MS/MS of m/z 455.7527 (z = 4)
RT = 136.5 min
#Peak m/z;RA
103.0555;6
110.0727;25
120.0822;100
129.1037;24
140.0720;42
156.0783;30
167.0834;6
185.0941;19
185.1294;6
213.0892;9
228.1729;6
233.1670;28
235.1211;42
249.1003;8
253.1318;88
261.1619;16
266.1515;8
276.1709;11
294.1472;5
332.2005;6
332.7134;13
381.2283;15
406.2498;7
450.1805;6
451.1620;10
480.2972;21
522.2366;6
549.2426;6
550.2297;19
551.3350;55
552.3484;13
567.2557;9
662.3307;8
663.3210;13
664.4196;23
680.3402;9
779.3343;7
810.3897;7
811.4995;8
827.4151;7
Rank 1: ETVKHSDVLFLAVKPH (good, 90%)
Chemical formula: C84H134N22O23; Error: -9.6 ppm; Matched intensity: 67%; Bond coverage: 7 of 15; Source protein: Pyrroline-5-carboxylate reductase 2 (PYCR2, Q96C36); Location: 58-73; Observed mass: 1818.982 Da
Labelled peaks: 120.0822: imm. F | 253.1318: y2 | 551.3350: y5 | 235.1211: y2-H2O | 156.0783: y1 | 233.1670: internal LF-CO | 110.0727: imm. H | 664.4196: y6 | 480.2972: y4 | 261.1619: internal LF | 381.2283: y3 | 332.7134: y6++ | 276.1709: y5++ | 213.0892: b2-H2O | 406.2498: y7++ | 228.1729: internal VK | 185.1294: internal LA | 332.2005: internal FLA

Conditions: Biological source: Homo sapiens. Sample details: material: cell line. Tandem mass spectra were obtained by HCD.